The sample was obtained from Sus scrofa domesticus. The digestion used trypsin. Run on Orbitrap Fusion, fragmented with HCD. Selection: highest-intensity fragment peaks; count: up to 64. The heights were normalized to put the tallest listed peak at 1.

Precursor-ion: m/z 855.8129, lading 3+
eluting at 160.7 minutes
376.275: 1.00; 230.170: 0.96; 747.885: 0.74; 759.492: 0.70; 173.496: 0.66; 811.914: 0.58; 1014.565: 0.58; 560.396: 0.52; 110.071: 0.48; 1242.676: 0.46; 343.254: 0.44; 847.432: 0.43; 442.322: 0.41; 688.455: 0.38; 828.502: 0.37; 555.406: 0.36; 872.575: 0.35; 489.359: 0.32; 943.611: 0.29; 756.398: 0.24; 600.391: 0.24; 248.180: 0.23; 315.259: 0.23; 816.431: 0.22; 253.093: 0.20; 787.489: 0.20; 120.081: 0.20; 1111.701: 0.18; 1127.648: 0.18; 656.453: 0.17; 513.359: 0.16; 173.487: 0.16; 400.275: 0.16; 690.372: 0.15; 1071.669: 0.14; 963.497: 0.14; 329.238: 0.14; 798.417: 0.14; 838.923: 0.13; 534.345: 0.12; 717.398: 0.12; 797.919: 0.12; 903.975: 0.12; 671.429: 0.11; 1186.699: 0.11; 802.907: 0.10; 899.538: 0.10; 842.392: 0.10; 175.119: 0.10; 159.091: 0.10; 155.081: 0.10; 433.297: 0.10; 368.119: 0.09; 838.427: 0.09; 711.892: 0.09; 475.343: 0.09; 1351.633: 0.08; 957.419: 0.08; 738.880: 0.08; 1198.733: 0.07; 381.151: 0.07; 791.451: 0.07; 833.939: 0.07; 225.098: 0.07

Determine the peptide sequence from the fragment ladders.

Neutral precursor mass: 2564.417 Da, from m/z 855.8129 at charge 3+.

y fragments, read from the C-terminus, starting with one water and one proton (19.018):
y1 376.275: +357.257 = K(+229.16)
y2 489.359: +113.084 = L/I
y3 560.396: +71.037 = A
y4 688.455: +128.059 = Q
y5 759.492: +71.037 = A
y6 872.575: +113.083 = L/I
y7 943.611: +71.036 = A
y8 1071.669: +128.058 = Q
y9 1186.699: +115.030 = D
The whole peptide (MH+) lies 1378.73 above the last y ion, matching an unresolved gap

b series | from N-terminus | start H+ (1.007):
b1 343.254: +342.247 = L/I with the terminal +229.16
b2 442.322: +99.068 = V
b3 555.406: +113.084 = L/I
b4 656.453: +101.047 = T
b6 828.502: +172.049 = maybe D + G; order not shown
b7 899.538: +71.036 = A
b8 1014.565: +115.027 = D
b9 1127.648: +113.083 = L/I
b10 1242.676: +115.028 = D

From b 1242.676, y 1186.699 and the neutral mass: 137.06 = H

Combined: [TMT6plex]-LVLT[172.049 Da]ADLDHDQALAQALK[TMT6plex]. These steps give only the mass of each gap. I and L are not distinguished.

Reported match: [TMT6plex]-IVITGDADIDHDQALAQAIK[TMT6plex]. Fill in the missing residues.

- GD: calculated 172.048, observed 172.049
Total: 2564.422 Da calculated, 2564.417 Da from the precursor.

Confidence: very high, 99%
Ions assigned: 376.275: y1 +K[TMT6plex], 489.359: y2 +I, 560.396: y3 +A, 688.455: y4 +Q, 759.492: y5 +A, 872.575: y6 +L, 943.611: y7 +A, 1071.669: y8 +Q, 1186.699: y9 +D, 343.254: b1 +[TMT6plex]-I, 442.322: b2 +V, 555.406: b3 +I, 656.453: b4 +T, 828.502: b6 +GD, 899.538: b7 +A, 1014.565: b8 +D, 1127.648: b9 +I, 1242.676: b10 +D, 690.372: b11^2+ +H, 747.885: b12^2+ +D, 811.914: b13^2+ +Q, 847.432: b14^2+ +A, 903.975: b15^2+ +L, 671.429: y4-NH3, 738.880: b12-H2O^2+, 802.907: b13-H2O^2+, 838.427: b14-H2O^2+, 838.923: b14-NH3^2+, 315.259: a1, 225.098: internal-DH-CO, 253.093: internal-DH, 368.119: internal-DHD, 381.151: internal-HDQ, 110.071: imm(H), 230.170: tag ion
Apparently also in the isolation window: [TMT6plex]-SLQEEFPGVPSPLDAAVEC[Carbamidomethyl]HR, charge 3, m/z 856.43; its peaks: 175.119: y1, 816.431: b5, 842.392: y7, 957.419: y8, 963.497: b6, 1351.633: y12